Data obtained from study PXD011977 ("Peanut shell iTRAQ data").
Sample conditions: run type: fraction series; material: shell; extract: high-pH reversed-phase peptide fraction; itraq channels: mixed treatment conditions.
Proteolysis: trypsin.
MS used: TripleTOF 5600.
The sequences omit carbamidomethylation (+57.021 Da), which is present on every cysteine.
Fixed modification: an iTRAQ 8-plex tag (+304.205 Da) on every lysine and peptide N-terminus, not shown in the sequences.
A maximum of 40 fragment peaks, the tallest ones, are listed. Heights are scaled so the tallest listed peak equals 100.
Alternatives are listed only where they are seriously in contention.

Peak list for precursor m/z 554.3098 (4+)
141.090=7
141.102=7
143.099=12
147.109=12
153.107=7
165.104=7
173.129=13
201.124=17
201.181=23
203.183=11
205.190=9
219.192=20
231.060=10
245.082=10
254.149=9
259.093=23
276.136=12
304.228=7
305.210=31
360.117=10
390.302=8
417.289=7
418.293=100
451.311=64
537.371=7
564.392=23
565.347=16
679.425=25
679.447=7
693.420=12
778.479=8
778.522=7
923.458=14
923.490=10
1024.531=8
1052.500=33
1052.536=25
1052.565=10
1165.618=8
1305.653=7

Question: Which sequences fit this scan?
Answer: IFQDDELASIVDLK (0.99)

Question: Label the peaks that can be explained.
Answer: 418.293 -> b_1, 451.311 -> y_1, 305.210 -> cleaved tag, 679.425 -> y_3, 1052.536 -> b_6, 564.392 -> y_2, 201.124 -> int(SI), 173.129 -> int(SI-CO), 693.420 -> b_3, 231.060 -> int(DD), 923.490 -> b_5, 390.302 -> a_1, 1165.618 -> b_7, 778.479 -> y_4, 1305.653 -> b_9-H2O, 537.371 -> a_2

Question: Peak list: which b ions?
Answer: b1, b3, b5, b6 and b7.